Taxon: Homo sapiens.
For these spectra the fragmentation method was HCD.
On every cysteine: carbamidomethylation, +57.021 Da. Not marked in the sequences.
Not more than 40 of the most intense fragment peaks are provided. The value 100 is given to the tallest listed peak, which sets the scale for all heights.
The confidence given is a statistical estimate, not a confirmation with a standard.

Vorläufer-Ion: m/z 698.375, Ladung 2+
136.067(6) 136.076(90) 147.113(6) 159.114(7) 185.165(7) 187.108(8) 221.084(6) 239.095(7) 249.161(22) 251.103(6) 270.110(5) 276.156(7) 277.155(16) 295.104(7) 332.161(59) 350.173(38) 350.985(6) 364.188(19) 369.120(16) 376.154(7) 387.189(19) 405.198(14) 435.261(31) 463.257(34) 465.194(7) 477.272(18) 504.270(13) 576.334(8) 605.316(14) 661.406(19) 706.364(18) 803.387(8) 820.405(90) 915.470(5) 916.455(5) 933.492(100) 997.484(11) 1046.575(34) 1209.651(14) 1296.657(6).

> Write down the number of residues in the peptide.
A total of 12 residues.

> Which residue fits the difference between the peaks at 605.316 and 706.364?
Delta = 101.048; match: threonine (T) (residue mass 101.048).

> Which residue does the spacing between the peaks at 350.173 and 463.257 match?
The match is leucine or isoleucine (L/I): gap 113.084, residue mass 113.084.

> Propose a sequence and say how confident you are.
{"VSYLINTTVEEK": 0.99}

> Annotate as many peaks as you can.
* 147.113 = y1
* 276.156 = y2
* 405.198 = y3
* 504.270 = y4
* 605.316 = y5
* 706.364 = y6
* 820.405 = y7
* 933.492 = y8
* 1046.575 = y9
* 1209.651 = y10
* 1296.657 = y11
* 187.108 = b2
* 350.173 = b3
* 463.257 = b4
* 576.334 = b5
* 387.189 = y3-H2O
* 803.387 = y7-NH3
* 915.470 = y8-H2O
* 916.455 = y8-NH3
* 332.161 = b3-H2O
* 159.114 = a2
* 435.261 = a4
* 249.161 = internal YL-CO
* 251.103 = internal SY
* 277.155 = internal YL
* 364.188 = internal SYL
* 477.272 = internal SYLI
* 136.076 = immonium Y

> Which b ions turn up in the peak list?
b2, b3, b4 and b5.

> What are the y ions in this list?
y1, y2, y3, y4, y5, y6, y7, y8, y9, y10 and y11.